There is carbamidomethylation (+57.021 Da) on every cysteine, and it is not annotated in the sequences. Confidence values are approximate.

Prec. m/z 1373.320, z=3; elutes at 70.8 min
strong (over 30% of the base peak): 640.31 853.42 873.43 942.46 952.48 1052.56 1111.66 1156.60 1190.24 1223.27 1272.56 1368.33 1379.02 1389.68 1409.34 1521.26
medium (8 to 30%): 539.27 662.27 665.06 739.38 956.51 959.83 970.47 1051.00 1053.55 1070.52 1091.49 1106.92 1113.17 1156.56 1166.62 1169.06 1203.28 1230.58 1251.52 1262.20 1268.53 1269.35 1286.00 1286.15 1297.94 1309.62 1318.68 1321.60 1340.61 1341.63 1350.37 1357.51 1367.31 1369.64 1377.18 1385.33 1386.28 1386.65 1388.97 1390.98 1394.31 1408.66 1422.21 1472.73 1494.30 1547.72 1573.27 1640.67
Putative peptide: WEVLDSLLAQYGTVENCEQVNTESETAVVNVTYSNR (0.90)
Molecular formula: C176H273N47O65S; Monoisotopic mass: 4116.9222 Da; Matched intensity: 20%; Bond coverage: 9 of 35; Protein's organism: Homo sapiens; Residues the ladder does not order: W1-L8, A9-Y11, G12-T13, V14-C17, E18-V28, Y33-R36
Marked peaks:
y(4)+	539.27
y(5)+	640.31
y(6)+	739.38
y(7)+	853.42
y(8)+	952.48
y(19)++	1070.52
y(23)++	1321.60
b(8)+	956.51
b(11)+	1318.68
p-H2O+++	1367.31

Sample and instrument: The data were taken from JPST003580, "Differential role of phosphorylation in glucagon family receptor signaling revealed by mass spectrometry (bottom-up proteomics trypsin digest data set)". The sample was taken from Homo sapiens. FreeStyle 293-F lysates; anti-FLAG (or streptavidin) enrichment on AssayMap Bravo; reduction, alkylation, trypsin/Lys-C digest; nanoElute C18 80 min gradient on timsTOF Pro, DDA-PASEF and DIA-PASEF; Mascot search and Skyline quantification. Experimental condition: strain: FreeStyle 293-F; material: cells; treatment: biotinylated GCGR antagonist; dose: 1 µM; time: 10 min. The digesting enzyme was trypsin.